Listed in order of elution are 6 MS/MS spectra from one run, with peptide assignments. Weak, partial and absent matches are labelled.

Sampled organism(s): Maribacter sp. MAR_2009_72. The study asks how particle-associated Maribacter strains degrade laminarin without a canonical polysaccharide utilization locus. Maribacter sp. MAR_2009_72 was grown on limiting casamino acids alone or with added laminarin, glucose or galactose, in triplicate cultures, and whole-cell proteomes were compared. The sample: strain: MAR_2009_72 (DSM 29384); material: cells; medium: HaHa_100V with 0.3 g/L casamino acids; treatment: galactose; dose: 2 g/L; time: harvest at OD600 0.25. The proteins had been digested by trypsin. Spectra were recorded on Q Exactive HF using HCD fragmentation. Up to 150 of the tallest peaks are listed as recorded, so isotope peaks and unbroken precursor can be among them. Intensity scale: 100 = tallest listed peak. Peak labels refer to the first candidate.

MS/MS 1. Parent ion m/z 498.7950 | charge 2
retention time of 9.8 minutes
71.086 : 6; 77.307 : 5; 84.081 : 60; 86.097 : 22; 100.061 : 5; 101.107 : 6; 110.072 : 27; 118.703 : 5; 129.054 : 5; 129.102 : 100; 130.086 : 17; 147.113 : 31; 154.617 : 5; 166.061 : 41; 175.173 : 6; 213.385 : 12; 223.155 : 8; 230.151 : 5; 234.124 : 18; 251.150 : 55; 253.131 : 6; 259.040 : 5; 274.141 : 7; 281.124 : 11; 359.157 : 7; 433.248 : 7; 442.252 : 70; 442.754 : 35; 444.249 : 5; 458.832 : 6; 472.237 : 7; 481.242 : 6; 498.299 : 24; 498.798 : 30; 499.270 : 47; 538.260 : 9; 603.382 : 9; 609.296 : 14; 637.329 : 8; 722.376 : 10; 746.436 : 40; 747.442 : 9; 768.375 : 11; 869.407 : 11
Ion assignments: no assignments
Sequence: unknown

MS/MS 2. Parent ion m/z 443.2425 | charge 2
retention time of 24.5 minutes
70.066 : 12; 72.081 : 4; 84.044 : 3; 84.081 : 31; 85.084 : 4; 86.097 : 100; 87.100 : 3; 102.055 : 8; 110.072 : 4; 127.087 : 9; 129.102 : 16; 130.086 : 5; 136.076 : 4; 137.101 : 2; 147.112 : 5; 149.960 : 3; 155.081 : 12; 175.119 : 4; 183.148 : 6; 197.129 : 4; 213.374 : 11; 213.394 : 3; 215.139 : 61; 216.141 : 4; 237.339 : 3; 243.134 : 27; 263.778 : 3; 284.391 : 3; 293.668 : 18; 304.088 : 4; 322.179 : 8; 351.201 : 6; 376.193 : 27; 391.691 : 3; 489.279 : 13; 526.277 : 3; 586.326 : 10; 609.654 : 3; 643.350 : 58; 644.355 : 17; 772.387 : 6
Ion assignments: 70.066 P immonium, 84.044 E-H2O immonium, 86.097 L/I immonium, 87.100 L/I immonium 13C, 102.055 E immonium, 127.087 internal GP-CO, 155.081 internal GP, 175.119 y_1+, 215.139 a_2+, 216.141 a_2+ 13C, 243.134 b_2+, 293.668 y_5++, 322.179 y_6++, 376.193 y_3+, 489.279 y_4+, 586.326 y_5+, 643.350 y_6+, 644.355 y_6+ 13C, 772.387 y_7+
Sequence: LEGPISNR
P(correct): 0.95
Theoretical neutral mass: 884.4716 Da
Mass error: -1.3 ppm
Cleavages seen: 6 of 7
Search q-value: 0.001

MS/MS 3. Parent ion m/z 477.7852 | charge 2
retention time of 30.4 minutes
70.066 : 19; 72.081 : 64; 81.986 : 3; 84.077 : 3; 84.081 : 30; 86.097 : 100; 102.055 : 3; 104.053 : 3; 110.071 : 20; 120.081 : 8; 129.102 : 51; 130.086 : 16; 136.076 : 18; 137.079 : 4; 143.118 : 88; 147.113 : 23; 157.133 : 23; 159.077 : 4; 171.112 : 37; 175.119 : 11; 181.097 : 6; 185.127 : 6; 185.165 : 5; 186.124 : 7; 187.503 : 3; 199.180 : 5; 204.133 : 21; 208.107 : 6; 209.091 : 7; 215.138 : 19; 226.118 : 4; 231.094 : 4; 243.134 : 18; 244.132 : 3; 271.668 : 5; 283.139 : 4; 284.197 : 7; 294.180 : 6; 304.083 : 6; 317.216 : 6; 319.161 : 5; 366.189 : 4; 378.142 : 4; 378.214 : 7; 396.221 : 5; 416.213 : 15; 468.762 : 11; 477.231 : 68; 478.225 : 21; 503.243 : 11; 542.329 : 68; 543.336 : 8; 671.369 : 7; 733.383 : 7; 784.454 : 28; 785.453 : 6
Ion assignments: 70.066 P immonium, 72.081 V immonium, 84.081 K-NH3 immonium, 86.097 L/I immonium, 102.055 E immonium, 129.102 y_1-H2O+, 130.086 y_1-NH3+, 143.118 a_2+, 147.113 y_1+, 171.112 b_2+, 215.138 internal LE-CO, 226.118 internal PQ, 243.134 internal LE, 271.668 y_5++, 283.139 internal PQG, 284.197 b_3+, 317.216 y_3+, 396.221 internal PQGI, 542.329 y_5+, 543.336 y_5+ 13C, 671.369 y_6+, 784.454 y_7+, 785.453 y_7+ 13C
Sequence: AVLEPQGIK
P(correct): 0.75

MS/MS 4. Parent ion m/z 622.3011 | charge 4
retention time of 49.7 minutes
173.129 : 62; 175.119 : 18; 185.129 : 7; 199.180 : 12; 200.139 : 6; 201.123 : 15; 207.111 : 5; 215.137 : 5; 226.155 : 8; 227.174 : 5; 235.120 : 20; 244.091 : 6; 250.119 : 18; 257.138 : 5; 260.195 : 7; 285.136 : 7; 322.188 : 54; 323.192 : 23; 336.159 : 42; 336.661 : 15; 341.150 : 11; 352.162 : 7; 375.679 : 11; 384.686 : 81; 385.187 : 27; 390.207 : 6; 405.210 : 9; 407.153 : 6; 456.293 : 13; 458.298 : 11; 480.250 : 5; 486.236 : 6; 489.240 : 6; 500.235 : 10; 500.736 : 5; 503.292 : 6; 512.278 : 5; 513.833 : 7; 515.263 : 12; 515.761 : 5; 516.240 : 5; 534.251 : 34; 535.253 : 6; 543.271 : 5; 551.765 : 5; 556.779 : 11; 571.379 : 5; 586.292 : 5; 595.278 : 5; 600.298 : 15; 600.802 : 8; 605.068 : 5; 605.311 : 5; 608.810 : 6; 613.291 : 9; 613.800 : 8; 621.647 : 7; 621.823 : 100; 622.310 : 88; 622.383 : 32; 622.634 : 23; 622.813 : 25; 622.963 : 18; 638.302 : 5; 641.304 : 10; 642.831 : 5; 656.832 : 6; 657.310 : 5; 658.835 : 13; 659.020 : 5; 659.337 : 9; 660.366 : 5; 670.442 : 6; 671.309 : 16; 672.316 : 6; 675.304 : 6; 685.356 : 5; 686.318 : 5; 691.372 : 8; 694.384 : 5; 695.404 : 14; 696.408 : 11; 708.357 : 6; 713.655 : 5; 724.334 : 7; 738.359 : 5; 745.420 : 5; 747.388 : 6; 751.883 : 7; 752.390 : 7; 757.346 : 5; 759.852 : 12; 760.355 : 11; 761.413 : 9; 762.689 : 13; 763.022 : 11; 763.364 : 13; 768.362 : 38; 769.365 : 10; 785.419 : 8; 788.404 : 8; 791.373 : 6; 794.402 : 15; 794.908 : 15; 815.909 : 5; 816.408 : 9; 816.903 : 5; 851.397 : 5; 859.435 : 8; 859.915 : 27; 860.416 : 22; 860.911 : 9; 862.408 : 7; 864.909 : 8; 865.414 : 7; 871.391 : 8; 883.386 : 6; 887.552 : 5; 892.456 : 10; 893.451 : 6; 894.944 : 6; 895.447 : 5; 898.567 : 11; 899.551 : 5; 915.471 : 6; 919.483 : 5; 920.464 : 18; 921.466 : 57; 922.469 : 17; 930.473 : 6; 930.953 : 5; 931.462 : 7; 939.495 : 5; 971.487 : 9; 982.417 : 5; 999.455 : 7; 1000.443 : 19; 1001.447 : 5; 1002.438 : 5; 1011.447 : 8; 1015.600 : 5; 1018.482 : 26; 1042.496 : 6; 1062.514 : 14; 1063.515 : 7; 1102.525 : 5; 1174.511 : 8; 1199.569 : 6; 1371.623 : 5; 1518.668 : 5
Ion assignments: no assignments
Sequence: none found

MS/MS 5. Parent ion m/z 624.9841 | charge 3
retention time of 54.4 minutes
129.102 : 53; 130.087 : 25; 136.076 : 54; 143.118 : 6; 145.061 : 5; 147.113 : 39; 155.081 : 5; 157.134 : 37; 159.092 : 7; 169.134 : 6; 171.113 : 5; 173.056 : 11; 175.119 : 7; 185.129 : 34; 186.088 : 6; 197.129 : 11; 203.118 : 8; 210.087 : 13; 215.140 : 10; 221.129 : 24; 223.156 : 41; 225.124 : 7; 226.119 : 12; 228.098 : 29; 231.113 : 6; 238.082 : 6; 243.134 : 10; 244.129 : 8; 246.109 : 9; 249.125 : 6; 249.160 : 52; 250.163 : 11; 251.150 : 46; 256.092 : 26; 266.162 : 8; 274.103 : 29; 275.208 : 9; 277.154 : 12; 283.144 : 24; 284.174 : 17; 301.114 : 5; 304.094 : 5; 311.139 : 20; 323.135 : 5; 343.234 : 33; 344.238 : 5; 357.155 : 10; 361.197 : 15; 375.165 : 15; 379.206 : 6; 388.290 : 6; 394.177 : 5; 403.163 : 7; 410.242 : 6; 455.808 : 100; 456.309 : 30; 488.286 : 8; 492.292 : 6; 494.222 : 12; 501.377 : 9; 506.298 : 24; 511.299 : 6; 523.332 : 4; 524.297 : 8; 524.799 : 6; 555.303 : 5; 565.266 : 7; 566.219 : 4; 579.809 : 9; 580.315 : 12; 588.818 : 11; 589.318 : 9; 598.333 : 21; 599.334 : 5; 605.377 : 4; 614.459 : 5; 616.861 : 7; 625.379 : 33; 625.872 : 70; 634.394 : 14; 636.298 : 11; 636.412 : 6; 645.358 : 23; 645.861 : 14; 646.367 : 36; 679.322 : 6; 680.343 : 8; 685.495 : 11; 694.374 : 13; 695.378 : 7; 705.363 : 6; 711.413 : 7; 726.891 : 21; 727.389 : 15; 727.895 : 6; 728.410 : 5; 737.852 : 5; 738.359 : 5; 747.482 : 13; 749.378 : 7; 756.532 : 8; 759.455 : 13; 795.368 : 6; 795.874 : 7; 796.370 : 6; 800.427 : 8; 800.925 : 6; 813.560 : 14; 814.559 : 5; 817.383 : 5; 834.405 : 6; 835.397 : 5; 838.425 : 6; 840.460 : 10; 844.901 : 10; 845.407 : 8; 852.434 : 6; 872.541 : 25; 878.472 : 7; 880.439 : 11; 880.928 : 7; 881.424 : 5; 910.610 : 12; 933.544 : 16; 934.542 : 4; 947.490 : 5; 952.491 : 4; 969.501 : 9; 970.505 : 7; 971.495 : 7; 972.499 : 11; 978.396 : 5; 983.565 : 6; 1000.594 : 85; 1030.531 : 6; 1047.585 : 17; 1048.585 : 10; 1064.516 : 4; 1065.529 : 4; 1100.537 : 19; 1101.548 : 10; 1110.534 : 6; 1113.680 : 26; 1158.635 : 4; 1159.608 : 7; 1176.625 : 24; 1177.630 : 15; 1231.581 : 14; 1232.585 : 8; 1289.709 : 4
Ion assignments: 129.102 y_1-H2O+, 130.087 y_1-NH3+, 136.076 Y immonium, 145.061 a_2+, 147.113 y_1+, 173.056 b_2+, 246.109 a_3+, 256.092 b_3-H2O+, 274.103 b_3+, 301.114 internal ENG, 343.234 y_3+, 344.238 y_3+ 13C, 403.163 b_4-H2O+, 488.286 y_4-H2O+, 506.298 y_4+, 524.297 y_9++, 524.799 y_9++ 13C, 566.219 b_5-H2O+, 579.809 y_10-H2O++, 580.315 y_10-H2O++ 13C, 588.818 y_10++, 589.318 y_10++ 13C, 634.394 y_5+, 645.358 y_11++, 645.861 y_11++ 13C, 726.891 y_12++, 727.389 y_12++ 13C, 727.895 y_12++ 13C2, 747.482 y_6+, 800.427 y_13++, 800.925 y_13++ 13C, 933.544 y_8+, 934.542 y_8+ 13C, 1047.585 y_9+, 1048.585 y_9+ 13C, 1159.608 y_10-NH3+, 1176.625 y_10+, 1177.630 y_10+ 13C, 1289.709 y_11+
Sequence: DGTFYIENGEIKYPVK
P(correct): 0.99
Theoretical neutral mass: 1871.9305 Da
Mass error: -0.0 ppm
Cleavages seen: 12 of 15
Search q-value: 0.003

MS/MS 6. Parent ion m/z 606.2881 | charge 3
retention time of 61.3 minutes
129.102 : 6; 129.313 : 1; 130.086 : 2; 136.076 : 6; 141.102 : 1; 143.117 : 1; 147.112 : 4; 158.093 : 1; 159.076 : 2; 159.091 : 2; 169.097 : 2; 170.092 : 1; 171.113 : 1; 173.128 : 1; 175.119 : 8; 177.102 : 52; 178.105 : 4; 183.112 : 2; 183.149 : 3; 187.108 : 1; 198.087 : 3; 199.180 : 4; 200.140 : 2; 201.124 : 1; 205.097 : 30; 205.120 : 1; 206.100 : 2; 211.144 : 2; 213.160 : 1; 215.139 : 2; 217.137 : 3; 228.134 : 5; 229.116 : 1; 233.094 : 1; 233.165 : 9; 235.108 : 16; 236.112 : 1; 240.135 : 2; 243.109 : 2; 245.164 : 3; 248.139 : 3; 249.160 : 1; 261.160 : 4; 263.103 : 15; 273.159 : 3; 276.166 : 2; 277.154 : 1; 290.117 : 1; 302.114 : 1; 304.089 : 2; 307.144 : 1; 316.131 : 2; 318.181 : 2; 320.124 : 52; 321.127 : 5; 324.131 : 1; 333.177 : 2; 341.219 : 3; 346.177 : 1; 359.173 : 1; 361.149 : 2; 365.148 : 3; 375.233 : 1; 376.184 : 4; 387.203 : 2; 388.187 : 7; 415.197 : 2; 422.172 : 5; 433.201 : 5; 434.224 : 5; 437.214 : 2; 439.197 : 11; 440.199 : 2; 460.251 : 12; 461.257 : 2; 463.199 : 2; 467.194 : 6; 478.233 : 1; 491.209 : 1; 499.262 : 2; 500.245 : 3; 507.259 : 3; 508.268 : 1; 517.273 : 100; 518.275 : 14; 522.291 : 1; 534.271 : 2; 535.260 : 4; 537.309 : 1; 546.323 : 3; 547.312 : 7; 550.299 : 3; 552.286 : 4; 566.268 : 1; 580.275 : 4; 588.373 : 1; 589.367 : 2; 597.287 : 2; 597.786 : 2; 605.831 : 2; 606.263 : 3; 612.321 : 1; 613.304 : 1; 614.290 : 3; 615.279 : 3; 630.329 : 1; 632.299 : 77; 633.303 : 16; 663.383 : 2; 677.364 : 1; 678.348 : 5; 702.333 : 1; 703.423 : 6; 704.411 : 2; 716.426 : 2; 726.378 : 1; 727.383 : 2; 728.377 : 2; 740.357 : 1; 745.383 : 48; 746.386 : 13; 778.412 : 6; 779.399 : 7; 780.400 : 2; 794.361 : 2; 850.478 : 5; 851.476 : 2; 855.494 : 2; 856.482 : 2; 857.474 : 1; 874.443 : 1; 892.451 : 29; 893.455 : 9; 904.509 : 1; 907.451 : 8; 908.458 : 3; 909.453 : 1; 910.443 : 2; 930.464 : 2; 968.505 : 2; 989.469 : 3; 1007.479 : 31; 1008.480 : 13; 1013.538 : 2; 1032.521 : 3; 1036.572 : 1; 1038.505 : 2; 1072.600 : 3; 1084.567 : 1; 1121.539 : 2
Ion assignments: no assignments
Sequence: unassigned